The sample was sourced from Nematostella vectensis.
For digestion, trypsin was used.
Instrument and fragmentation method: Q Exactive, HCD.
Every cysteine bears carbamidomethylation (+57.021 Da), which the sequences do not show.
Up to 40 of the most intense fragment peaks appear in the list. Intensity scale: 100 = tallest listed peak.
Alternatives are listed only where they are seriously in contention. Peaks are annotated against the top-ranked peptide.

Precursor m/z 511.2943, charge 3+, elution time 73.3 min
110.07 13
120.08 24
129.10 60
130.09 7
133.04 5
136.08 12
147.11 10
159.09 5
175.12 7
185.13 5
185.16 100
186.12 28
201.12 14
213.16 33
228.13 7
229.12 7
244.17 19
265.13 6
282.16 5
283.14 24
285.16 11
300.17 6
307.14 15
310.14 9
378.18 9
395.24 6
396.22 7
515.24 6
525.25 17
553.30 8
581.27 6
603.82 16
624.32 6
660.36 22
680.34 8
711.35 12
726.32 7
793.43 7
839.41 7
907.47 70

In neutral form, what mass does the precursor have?
1530.861 Da, obtained as 3 × (m/z − 1.00728).

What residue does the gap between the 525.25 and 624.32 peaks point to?
A gap of 99.07 fits valine (V), residue mass 99.07.

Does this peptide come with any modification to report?
Negative.

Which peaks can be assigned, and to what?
{"F immonium": 120.08, "y1-H2O": 129.10, "y1-NH3": 130.09, "C(cam) immonium": 133.04, "y1": 147.11, "a2": 185.16, "int GK": 186.12, "b2": 213.16, "int IN": 228.13, "int ING": 285.16, "int NGK": 300.17, "y2": 307.14, "y4": 525.25, "y11 2+": 603.82, "y5": 624.32, "y12 2+": 660.36, "y6": 711.35, "y8": 907.47}

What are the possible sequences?
* LVINGKPVSVFACK (prob. 99%)

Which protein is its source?
Glyceraldehyde-3-phosphate dehydrogenase (NEMVEDRAFT_v1g243086, A7S5Y2), residues 65 to 78.

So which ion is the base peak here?
m/z 185.16 is labelled a2, which refers to the first 2 residues (LV), charge 1+, minus CO.